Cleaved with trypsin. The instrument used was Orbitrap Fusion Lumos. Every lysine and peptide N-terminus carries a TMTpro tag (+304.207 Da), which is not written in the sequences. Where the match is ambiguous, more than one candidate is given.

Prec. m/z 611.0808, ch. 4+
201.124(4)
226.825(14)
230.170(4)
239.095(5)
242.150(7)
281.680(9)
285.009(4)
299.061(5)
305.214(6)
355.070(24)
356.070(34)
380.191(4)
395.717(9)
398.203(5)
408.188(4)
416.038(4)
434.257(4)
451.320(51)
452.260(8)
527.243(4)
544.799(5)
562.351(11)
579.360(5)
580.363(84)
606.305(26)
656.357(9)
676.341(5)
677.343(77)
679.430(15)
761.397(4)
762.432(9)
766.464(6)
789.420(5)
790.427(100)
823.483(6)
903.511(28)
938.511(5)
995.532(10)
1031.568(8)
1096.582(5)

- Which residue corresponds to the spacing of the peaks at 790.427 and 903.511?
  Peak-to-peak difference 113.084; matches leucine or isoleucine (L/I), residue mass 113.084.

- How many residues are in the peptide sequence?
  Its length is 19 residues.

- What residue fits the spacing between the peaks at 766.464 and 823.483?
  Taking the difference yields 57.019, in agreement with glycine (G), residue mass 57.021.

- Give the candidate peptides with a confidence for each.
  EGDALLQGGSLTGN(deam)GSVEK (confidence 98%)

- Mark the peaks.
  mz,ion
451.320,y1
580.363,y2
679.430,y3
766.464,y4
823.483,y5
938.511,y6
995.532,y7
1096.582,y8
434.257,b1
606.305,b3
677.343,b4
790.427,b5
903.511,b6
1031.568,b7
562.351,y2-18
281.680,y2-18(2+)
762.432,a5
201.124,int(SL)
242.150,int(LQ)
305.214,cleaved tag

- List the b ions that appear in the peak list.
  b1, b3, b4, b5, b6 and b7.

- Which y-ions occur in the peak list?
  y1, y2, y3, y4, y5, y6, y7 and y8.

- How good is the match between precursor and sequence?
  The mass error is -0.1 ppm, as the calculated m/z is 611.0808.

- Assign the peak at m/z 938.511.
  m/z 938.511 is y6: the last 6 residues (NGSVEK), charge 1+.